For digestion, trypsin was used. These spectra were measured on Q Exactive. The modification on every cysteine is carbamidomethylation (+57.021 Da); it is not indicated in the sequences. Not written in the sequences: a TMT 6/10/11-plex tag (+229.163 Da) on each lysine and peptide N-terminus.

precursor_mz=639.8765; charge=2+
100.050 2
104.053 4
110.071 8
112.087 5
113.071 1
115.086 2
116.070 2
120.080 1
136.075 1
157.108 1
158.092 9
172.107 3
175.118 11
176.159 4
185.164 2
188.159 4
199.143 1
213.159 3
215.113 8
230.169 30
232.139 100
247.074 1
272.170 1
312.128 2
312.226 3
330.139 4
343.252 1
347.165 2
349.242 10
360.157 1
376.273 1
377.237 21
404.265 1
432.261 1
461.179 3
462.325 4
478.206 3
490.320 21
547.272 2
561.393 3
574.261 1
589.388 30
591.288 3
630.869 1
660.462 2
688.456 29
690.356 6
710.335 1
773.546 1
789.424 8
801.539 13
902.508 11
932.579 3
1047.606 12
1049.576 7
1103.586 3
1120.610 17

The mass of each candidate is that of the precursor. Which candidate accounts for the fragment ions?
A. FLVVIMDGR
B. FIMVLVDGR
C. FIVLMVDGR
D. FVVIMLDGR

A fits best. The matched b and y ions number 15 for A, 9 for B, 11 for C and 9 for D.

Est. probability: 99%
Marked peaks: 104.053 Imm-M | 112.087 Imm-R-NH3 | 120.080 Imm-F | 157.108 y1-H2O | 158.092 y1-NH3 | 175.118 y1 | 185.164 int(LV-CO) | 199.143 int(VV) | 213.159 int(LV) | 215.113 y2-NH3 | 230.169 cleaved tag | 232.139 y2 | 247.074 int(MD) | 312.226 int(LVV) | 330.139 y3-NH3 | 347.165 y3 | 349.242 a1 | 360.157 int(IMD) | 377.237 b1 | 461.179 y4-NH3 | 462.325 a2 | 478.206 y4 | 490.320 b2 | 561.393 a3 | 574.261 y5-NH3 | 589.388 b3 | 591.288 y5 | 630.869 p-H2O++ | 660.462 a4 | 688.456 b4 | 690.356 y6 | 773.546 a5 | 789.424 y7 | 801.539 b5 | 902.508 y8 | 932.579 b6 | 1047.606 b7